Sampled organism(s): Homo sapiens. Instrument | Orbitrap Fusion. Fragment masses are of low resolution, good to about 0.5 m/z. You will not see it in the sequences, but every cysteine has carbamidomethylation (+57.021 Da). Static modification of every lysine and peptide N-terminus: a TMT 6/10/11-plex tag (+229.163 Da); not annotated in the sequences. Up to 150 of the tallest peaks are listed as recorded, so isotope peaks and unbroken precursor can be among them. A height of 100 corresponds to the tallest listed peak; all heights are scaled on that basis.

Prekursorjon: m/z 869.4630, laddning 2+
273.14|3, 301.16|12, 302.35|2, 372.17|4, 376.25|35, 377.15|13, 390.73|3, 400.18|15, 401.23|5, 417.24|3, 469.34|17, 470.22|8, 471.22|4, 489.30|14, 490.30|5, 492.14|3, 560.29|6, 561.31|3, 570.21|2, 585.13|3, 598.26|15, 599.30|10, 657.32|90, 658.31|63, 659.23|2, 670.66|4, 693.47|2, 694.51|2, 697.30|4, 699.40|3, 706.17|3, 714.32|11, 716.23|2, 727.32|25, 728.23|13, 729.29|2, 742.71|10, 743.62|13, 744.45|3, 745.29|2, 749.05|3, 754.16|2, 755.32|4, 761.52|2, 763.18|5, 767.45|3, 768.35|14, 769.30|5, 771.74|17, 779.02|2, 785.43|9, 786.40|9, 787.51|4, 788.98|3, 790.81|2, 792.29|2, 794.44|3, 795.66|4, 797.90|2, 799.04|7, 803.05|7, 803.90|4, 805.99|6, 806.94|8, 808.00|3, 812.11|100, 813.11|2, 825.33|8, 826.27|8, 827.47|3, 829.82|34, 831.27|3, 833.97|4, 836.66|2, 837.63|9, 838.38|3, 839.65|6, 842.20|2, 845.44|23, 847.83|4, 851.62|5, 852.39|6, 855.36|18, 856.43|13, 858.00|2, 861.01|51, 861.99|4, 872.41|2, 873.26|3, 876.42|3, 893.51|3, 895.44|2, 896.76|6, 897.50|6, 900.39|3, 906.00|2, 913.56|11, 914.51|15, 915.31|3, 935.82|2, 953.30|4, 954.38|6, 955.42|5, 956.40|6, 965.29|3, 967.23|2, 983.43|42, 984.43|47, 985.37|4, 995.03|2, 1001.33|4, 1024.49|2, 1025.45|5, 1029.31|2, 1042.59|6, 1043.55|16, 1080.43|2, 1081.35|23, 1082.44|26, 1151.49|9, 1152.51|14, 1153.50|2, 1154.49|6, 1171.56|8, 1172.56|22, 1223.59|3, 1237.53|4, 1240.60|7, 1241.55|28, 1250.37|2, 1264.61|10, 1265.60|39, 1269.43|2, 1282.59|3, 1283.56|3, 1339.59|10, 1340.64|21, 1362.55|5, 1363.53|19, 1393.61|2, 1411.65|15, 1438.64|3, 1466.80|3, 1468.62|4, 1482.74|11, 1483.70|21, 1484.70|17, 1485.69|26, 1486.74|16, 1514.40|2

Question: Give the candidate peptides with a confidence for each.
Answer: AVS(ph)EEQQPALK, probability 0.99

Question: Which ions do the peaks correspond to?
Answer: 376.25 (y1); 489.30 (y2); 560.29 (y3); 657.32 (y4); 785.43 (y5); 913.56 (y6); 1042.59 (y7); 1171.56 (y8); 301.16 (b1); 400.18 (b2); 825.33 (b5); 953.30 (b6); 1081.35 (b7); 1362.55 (b10); 768.35 (y5-NH3); 895.44 (y6-H2O); 1024.49 (y7-H2O); 1025.45 (y7-NH3); 1154.49 (y8-NH3); 1240.60 (y9-H3PO4); 1339.59 (y10-H3PO4); 469.34 (b3-H3PO4); 598.26 (b4-H3PO4); 727.32 (b5-H3PO4); 855.36 (b6-H3PO4); 983.43 (b7-H3PO4); 1080.43 (b8-H3PO4); 1151.49 (b9-H3PO4); 1264.61 (b10-H3PO4); 273.14 (a1); 372.17 (a2); 377.15 (y1 isotope); 401.23 (b2 isotope); 490.30 (y2 isotope); 728.23 (b5-H3PO4 isotope); 769.30 (y5-NH3 isotope)